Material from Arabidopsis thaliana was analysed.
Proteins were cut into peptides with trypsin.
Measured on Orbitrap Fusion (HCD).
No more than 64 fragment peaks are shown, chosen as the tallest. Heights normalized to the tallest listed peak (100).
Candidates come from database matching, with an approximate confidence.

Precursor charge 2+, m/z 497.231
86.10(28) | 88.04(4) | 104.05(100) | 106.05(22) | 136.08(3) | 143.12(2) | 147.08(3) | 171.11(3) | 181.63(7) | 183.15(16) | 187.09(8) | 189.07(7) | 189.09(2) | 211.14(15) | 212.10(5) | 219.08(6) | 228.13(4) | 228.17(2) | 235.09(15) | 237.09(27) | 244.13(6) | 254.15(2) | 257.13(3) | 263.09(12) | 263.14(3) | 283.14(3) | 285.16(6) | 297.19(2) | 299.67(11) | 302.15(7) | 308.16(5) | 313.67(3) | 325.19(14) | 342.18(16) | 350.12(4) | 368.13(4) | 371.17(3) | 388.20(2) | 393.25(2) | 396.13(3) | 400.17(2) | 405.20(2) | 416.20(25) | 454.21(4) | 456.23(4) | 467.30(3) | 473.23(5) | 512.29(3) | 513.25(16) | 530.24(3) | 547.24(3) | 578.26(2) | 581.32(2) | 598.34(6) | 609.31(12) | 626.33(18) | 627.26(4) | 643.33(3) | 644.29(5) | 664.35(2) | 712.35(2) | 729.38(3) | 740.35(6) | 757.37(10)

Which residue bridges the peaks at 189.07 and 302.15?
Gap 113.08: leucine or isoleucine (L/I), residue mass 113.08.

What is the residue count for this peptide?
The peptide is 9 residues long.

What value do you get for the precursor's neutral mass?
Evaluating 2 × (m/z − 1.00728) gives 992.447 Da.

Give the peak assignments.
106.05 → y1
237.09 → y2
368.13 → y3
578.26 → y5
189.07 → b2
302.15 → b3
416.20 → b4
513.25 → b5
626.33 → b6
757.37 → b7
88.04 → y1-H2O
219.08 → y2-H2O
350.12 → y3-H2O
609.31 → b6-NH3
740.35 → b7-NH3
388.20 → a4
598.34 → a6
729.38 → a7
143.12 → internal GI-CO
171.11 → internal GI
183.15 → internal PI-CO
211.14 → internal PI
212.10 → internal NP
228.13 → internal IN
235.09 → internal MM-CO
263.09 → internal MM
285.16 → internal GIN
325.19 → internal INP
342.18 → internal PIM
456.23 → internal NPIM
473.23 → internal PIMM
86.10 → immonium L/I
104.05 → immonium M

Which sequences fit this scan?
MGINPIMMS 99%

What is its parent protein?
Ribulose bisphosphate carboxylase/oxygenase activase, chloroplastic (RCA, P10896), residues 182 to 190 (other genes whose proteins hold it: 1).

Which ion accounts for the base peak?
m/z 104.05 is identified as immonium M, representing the immonium ion of methionine.